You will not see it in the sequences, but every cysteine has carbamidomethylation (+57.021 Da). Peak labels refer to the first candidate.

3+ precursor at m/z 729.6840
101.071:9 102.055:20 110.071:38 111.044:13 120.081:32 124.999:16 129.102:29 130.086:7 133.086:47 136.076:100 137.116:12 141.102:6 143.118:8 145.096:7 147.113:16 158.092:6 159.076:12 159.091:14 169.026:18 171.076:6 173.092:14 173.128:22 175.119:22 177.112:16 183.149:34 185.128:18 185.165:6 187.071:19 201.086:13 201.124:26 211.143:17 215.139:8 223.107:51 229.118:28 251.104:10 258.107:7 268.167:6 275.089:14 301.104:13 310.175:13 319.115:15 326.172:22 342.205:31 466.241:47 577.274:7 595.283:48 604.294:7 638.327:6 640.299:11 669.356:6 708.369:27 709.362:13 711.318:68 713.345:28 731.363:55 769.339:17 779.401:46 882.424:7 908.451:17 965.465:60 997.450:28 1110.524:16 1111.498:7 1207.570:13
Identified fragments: imm. E at 102.055 | imm. H at 110.071 | imm. F at 120.081 | imm. Y at 136.076 | a2 at 145.096 | y1-NH3 at 158.092 | b2 at 173.092 | y1 at 175.119 | int(GEA) at 258.107 | b3-H2O at 268.167 | y4 at 466.241 | y5-H2O at 577.274 | y5 at 595.283 | b11++ at 640.299 | y6 at 708.369 | y7 at 779.401 | y8 at 908.451 | y9 at 965.465 | y10-H2O at 1110.524 | y10-NH3 at 1111.498
First choice: ATLHKYEESYGEALEGFSR
Probability correct: 90%
Alternatives: none close
Calculated mass: 2186.0280 Da | Mass error: +1.0 ppm | Protein's organism: Homo sapiens

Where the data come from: Taxon: Homo sapiens. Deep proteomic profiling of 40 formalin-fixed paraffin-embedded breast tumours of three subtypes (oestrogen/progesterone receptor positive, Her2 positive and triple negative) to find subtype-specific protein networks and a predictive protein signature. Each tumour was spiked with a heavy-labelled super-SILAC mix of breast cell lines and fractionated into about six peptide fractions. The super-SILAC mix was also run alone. Conditions of this sample: material: breast tumour tissue (FFPE) spiked with super-SILAC mix. Enzymatic digestion was performed using trypsin. Fragmentation type: HCD.